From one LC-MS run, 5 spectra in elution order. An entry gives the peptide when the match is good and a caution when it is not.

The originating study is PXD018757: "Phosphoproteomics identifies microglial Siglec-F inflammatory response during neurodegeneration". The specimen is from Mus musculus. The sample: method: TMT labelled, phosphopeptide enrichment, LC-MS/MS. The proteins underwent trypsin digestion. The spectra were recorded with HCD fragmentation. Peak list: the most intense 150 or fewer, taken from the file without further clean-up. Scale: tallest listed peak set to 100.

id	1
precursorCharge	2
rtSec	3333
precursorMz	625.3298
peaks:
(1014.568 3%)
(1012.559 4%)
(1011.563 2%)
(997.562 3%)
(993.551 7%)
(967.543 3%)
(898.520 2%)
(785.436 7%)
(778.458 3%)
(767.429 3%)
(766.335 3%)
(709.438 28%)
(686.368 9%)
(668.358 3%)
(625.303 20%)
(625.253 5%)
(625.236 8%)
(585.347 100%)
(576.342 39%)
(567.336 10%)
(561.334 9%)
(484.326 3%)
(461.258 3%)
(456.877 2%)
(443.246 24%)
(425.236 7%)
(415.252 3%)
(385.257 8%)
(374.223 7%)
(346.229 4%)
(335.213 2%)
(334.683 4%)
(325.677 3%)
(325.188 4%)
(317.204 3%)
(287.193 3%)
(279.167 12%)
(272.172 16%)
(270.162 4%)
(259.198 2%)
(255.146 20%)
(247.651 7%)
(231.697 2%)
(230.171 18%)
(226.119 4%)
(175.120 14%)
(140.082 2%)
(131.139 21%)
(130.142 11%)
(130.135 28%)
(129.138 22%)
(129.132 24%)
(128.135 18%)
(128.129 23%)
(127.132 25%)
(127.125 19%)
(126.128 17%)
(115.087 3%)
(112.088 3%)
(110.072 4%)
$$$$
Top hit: [TMT6plex]-GSS[Phospho]PQVLPR
How sure: confident
Protein match: Immunoglobulin superfamily member 11 (Igsf11, P0C673) | Neutral mass: 1248.645 Da
Explained peaks:
112.088 imm(R-17)
126.128 reporter ion
127.125 reporter ion
127.132 reporter ion
128.129 reporter ion
128.135 reporter ion
129.132 reporter ion
129.138 reporter ion
130.135 reporter ion
130.142 reporter ion
131.139 reporter ion
175.120 y_1
226.119 int(PQ)
230.171 whole tag
255.146 y_2-17
259.198 a_1
272.172 y_2
287.193 b_1
325.188 int(PQV)
346.229 a_2
374.223 b_2
385.257 y_3
443.246 b_3-98
484.326 y_4
576.342 parent-98^2
668.358 b_5-98
709.438 y_6
766.335 b_5
767.429 b_6-98
778.458 y_7-98

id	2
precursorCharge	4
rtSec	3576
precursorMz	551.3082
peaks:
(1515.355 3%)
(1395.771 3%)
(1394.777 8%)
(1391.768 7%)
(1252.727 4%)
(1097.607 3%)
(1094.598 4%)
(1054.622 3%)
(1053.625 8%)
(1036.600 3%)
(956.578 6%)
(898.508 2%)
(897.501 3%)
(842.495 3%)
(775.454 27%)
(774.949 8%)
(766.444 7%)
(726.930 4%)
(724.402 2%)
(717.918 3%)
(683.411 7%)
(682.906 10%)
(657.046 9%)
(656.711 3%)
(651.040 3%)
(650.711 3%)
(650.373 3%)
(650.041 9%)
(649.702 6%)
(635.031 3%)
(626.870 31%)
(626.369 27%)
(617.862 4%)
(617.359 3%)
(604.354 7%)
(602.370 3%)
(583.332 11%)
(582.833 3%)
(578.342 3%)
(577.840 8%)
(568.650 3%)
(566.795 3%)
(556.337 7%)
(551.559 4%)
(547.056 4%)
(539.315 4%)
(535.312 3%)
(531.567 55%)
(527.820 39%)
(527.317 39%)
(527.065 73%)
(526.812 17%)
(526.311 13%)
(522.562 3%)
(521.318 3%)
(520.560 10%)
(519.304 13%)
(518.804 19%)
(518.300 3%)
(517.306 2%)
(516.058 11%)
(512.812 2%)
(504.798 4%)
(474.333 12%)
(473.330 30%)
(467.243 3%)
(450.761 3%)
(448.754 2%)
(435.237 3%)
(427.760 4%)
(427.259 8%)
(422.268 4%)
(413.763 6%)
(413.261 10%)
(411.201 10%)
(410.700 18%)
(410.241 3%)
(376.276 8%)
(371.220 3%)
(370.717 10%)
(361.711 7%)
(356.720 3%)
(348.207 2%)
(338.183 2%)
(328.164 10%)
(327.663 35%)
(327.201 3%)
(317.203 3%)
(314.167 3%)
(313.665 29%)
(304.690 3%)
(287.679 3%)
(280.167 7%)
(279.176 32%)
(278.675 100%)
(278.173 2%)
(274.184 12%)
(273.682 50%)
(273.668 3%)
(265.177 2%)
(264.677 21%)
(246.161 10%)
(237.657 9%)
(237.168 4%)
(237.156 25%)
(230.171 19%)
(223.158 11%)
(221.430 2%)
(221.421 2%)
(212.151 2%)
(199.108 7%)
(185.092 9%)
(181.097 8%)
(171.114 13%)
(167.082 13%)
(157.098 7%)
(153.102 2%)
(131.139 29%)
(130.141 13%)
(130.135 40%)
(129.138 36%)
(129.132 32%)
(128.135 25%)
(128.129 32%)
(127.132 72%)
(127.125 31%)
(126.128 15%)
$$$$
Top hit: [TMT6plex]-SRT[Phospho]PSLPTPPTREPK[TMT6plex]
How sure: confident
Protein match: Microtubule-associated protein tau (Mapt, P10637) | Neutral mass: 2201.204 Da
Explained peaks:
126.128 reporter ion
127.125 reporter ion
127.132 reporter ion
128.129 reporter ion
128.135 reporter ion
129.132 reporter ion
129.138 reporter ion
130.135 reporter ion
130.141 reporter ion
131.139 reporter ion
157.098 int(PS-28)
167.082 int(PS-18)
171.114 int(PT-28)
181.097 int(PT-18)
185.092 int(PS)
199.108 int(PT)
230.171 whole tag
237.156 b_2^2
237.168 y_2^2
237.657 b_2^2 isotope
278.675 b_3-98^2
279.176 b_3-98^2 isotope
317.203 b_1
327.201 b_4-98^2
327.663 b_3^2
328.164 b_3^2 isotope
370.717 b_5-98^2
371.220 b_5-98^2 isotope
376.276 y_1
410.700 b_5-18^2
411.201 b_5-18^2 isotope
427.259 b_6-98^2
427.760 b_6-98^2 isotope
467.243 b_6-18^2
473.330 y_2
474.333 y_2 isotope
518.804 y_7-17^2
519.304 y_7-17^2 isotope
526.311 b_8-98^2
526.812 parent-98^4
527.317 y_7^2
527.820 y_7^2 isotope
547.056 parent-17^4
556.337 b_3-98
577.840 y_8^2
578.342 y_8^2 isotope
602.370 y_3
617.359 y_9-18^2
617.862 y_9-17^2
626.369 y_9^2
626.870 y_9^2 isotope
682.906 y_10^2
683.411 y_10^2 isotope
717.918 y_11-17^2
766.444 y_12-17^2
774.949 y_12^2
842.495 y_5-17
956.578 y_6
1036.600 y_7-17
1053.625 y_7
1054.622 y_7 isotope

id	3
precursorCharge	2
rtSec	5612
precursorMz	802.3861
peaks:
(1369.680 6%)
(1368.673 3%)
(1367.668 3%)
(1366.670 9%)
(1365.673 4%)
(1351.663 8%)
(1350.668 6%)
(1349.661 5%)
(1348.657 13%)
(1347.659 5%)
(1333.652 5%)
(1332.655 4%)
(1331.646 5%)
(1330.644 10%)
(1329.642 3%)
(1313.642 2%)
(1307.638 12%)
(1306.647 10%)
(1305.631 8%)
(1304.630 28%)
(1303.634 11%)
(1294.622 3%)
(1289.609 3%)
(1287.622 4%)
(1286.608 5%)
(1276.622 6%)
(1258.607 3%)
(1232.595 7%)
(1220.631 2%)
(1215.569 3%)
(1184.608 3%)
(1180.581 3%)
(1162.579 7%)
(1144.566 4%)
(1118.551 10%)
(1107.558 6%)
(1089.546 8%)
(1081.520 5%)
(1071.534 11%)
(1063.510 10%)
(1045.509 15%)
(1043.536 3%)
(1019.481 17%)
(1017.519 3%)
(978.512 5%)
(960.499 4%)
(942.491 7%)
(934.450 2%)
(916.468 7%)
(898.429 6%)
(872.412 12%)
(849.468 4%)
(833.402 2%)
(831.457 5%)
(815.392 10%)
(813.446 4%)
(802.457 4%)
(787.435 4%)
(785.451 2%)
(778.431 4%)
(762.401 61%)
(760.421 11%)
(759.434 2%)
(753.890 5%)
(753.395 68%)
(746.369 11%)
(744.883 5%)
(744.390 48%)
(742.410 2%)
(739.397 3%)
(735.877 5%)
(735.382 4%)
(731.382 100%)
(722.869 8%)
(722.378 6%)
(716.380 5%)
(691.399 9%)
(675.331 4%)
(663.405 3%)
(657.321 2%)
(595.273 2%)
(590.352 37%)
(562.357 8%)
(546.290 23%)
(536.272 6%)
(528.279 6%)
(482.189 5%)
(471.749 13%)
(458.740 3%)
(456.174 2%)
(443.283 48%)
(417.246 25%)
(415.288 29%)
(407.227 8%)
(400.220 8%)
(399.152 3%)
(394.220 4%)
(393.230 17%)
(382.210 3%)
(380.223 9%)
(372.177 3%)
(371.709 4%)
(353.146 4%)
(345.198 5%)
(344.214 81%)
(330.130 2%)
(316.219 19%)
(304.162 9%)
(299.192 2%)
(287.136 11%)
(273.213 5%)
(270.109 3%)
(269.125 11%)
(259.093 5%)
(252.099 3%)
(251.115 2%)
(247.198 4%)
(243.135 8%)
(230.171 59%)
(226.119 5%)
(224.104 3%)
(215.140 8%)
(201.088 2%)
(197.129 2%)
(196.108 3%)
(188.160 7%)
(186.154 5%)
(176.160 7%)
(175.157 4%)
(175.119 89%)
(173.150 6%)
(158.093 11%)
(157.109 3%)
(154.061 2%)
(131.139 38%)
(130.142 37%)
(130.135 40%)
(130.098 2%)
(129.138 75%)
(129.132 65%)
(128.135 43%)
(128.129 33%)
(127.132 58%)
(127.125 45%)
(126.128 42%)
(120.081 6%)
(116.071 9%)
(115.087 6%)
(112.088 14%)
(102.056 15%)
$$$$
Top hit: [TMT6plex]-NVFTS[Phospho]AEELER
How sure: confident
Neutral mass: 1602.758 Da
Explained peaks:
102.056 imm(E)
112.088 imm(R-17)
120.081 imm(F)
126.128 reporter ion
127.125 reporter ion
127.132 reporter ion
128.129 reporter ion
128.135 reporter ion
129.132 reporter ion
129.138 reporter ion
130.135 reporter ion
130.142 reporter ion
131.139 reporter ion
157.109 y_1-18
158.093 y_1-17
175.119 y_1
201.088 int(AE)
215.140 int(EL-28)
230.171 whole tag
243.135 int(EL)
259.093 int(EE)
287.136 y_2-17
304.162 y_2
316.219 a_1
330.130 int(AEE)
344.214 b_1
372.177 int(EEL)
400.220 y_3-17
415.288 a_2
417.246 y_3
443.283 b_2
528.279 y_4-18
546.290 y_4
562.357 a_3
590.352 b_3
657.321 y_5-18
663.405 a_4
675.331 y_5
691.399 b_4
746.369 y_6
753.395 parent-98^2
753.890 parent-98^2 isotope
760.421 b_5-98
815.392 y_7-98
831.457 b_6-98
960.499 b_7-98
1063.510 y_9-98
1089.546 b_8-98
1162.579 y_10-98

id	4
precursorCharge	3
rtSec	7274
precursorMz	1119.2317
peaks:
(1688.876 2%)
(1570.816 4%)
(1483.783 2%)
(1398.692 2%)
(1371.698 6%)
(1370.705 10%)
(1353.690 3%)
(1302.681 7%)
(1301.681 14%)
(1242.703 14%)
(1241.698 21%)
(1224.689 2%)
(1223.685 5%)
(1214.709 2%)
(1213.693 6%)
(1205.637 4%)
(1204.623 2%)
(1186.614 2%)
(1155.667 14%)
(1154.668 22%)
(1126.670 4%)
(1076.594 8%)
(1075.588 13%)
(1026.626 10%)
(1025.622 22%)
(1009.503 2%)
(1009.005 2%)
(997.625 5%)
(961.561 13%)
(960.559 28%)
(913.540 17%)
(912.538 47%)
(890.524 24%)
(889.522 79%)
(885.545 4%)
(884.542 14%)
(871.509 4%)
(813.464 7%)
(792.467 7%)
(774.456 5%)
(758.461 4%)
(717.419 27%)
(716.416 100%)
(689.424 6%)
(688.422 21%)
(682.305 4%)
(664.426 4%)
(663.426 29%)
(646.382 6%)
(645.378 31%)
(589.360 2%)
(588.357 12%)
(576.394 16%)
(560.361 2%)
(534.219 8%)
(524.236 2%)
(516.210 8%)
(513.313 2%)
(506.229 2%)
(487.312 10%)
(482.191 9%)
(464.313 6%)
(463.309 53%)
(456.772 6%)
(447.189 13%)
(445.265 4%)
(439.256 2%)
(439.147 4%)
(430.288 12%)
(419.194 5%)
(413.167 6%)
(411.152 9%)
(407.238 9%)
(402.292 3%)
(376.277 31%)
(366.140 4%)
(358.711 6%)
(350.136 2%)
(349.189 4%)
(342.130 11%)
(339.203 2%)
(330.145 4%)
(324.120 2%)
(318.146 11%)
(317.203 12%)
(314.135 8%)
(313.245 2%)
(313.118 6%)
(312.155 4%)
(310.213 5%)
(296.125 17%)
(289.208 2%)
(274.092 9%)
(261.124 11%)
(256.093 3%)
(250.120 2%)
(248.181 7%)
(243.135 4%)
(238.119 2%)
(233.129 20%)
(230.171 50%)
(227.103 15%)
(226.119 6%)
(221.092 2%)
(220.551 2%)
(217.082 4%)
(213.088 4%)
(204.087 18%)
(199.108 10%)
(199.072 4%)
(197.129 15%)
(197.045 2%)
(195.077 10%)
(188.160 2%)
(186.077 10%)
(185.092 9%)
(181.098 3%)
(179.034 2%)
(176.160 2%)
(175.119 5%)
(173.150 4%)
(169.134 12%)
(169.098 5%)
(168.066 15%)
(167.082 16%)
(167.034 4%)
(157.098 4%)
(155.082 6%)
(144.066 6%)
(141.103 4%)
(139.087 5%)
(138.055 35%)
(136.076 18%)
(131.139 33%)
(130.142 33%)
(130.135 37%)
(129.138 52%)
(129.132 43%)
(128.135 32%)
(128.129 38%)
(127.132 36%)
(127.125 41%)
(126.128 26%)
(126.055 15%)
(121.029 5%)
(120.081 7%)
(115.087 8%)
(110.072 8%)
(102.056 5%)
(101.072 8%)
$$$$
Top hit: [TMT6plex]-SLGTGAPVIESPYGESIS[Phospho]PEDAPESISK[TMT6plex]
How sure: fairly confident
Other contenders: [TMT6plex]-SLGTGAPVIESPYGES[Phospho]ISPEDAPESISK[TMT6plex] - doubtful
Protein match: Cleavage stimulation factor subunit 2 (Cstf2, Q8BIQ5) | Neutral mass: 3354.673 Da
Explained peaks, assuming the first:
102.056 imm(E)
126.128 reporter ion
127.125 reporter ion
127.132 reporter ion
128.129 reporter ion
128.135 reporter ion
129.132 reporter ion
129.138 reporter ion
130.135 reporter ion
130.142 reporter ion
131.139 reporter ion
136.076 imm(Y)
141.103 int(AP-28)
157.098 int(SP-28)
167.082 int(SP-18)
169.098 int(AP)
169.134 int(PV-28)
185.092 int(SP)
197.129 int(PV)
199.072 int(ES-18)
199.108 int(PE-28)
217.082 int(ES)
221.092 int(YG)
226.119 int(GAP)
227.103 int(PE)
230.171 whole tag
233.129 int(PY-28)
243.135 int(IE)
261.124 int(PY)
289.208 a_1
296.125 int(ESP-18)
310.213 int(PVI)
314.135 int(ESP)
317.203 b_1
318.146 int(PYG)
324.120 int(PED-18)
342.130 int(PED)
350.136 int(YGE)
376.277 y_1
402.292 a_2
413.167 int(PEDA)
430.288 b_2
439.256 int(PVIE)
445.265 y_6^2
447.189 int(PYGE)
463.309 y_2
464.313 y_2 isotope
487.312 b_3
534.219 int(PYGES)
560.361 a_4
576.394 y_3
588.357 b_4
589.360 b_4 isotope
645.378 b_5
646.382 b_5 isotope
663.426 y_4
664.426 y_4 isotope
688.422 a_6
689.424 a_6 isotope
716.416 b_6
717.419 b_6 isotope
774.456 y_5-18
792.467 y_5
813.464 b_7
871.509 y_6-18
884.542 a_8
885.545 a_8 isotope
889.522 y_6
890.524 y_6 isotope
912.538 b_8
913.540 b_8 isotope
960.559 y_7
961.561 y_7 isotope
997.625 a_9
1009.005 y_17-98^2
1009.503 y_17-98^2 isotope
1025.622 b_9
1026.626 b_9 isotope
1075.588 y_8
1076.594 y_8 isotope
1126.670 a_10
1154.668 b_10
1155.667 b_10 isotope
1186.614 y_9-18
1204.623 y_9
1223.685 b_11-18
1224.689 b_11-18 isotope
1241.698 b_11
1242.703 b_11 isotope
1301.681 y_10
1302.681 y_10 isotope
1370.705 y_11-98
1371.698 y_11-98 isotope
1570.816 y_13-98

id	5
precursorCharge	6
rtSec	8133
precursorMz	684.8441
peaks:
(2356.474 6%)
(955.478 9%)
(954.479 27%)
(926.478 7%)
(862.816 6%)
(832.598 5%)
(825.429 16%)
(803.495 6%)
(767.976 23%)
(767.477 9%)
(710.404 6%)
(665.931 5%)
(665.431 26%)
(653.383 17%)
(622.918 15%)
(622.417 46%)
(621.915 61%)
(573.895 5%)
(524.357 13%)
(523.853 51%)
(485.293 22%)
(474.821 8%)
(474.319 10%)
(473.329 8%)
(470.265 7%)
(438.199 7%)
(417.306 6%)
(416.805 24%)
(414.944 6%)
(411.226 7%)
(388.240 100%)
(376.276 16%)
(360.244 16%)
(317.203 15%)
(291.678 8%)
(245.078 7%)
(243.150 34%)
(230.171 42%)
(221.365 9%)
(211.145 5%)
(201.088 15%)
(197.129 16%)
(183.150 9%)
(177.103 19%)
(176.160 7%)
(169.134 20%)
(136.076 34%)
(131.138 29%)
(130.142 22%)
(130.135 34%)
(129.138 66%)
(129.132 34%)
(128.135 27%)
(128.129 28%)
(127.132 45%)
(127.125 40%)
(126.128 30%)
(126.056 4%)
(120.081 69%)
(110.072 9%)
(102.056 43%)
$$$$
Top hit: [TMT6plex]-SAPPAGDEPLAETES[Phospho]ES[Phospho]EAELAGFSPVVDVK[TMT6plex]K[TMT6plex]
How sure: doubtful
Other contenders: [TMT6plex]-SAPPAGDEPLAET[Phospho]ES[Phospho]ESEAELAGFSPVVDVK[TMT6plex]K[TMT6plex] - doubtful; [TMT6plex]-SAPPAGDEPLAET[Phospho]ESES[Phospho]EAELAGFSPVVDVK[TMT6plex]K[TMT6plex] - doubtful
Protein match: Reticulophagy regulator 2 (Retreg2, Q6NS82) | Neutral mass: 4103.021 Da
Explained peaks, assuming the first:
102.056 imm(E)
120.081 imm(F)
126.128 reporter ion
127.125 reporter ion
127.132 reporter ion
128.129 reporter ion
128.135 reporter ion
129.132 reporter ion
129.138 reporter ion
130.135 reporter ion
130.142 reporter ion
131.138 reporter ion
169.134 int(PV-28)
183.150 int(PL-28)
197.129 int(PV)
201.088 int(AE)
211.145 int(PL)
230.171 whole tag
245.078 int(DE)
317.203 b_1
360.244 a_2
376.276 y_1
388.240 b_2
411.226 int(EPLA)
414.944 y_7^3
416.805 y_3^2
417.306 y_3^2 isotope
438.199 int(PPAGD)
474.319 y_4^2
474.821 y_4^2 isotope
485.293 b_3
523.853 y_5^2
524.357 y_5^2 isotope
621.915 y_7^2
622.417 y_7^2 isotope
622.918 y_7^2 2nd isotope
653.383 b_5
665.431 y_8^2
665.931 y_8^2 isotope
710.404 b_6
767.477 y_10^2
825.429 b_7
832.598 y_3
926.478 a_8
954.479 b_8
955.478 b_8 isotope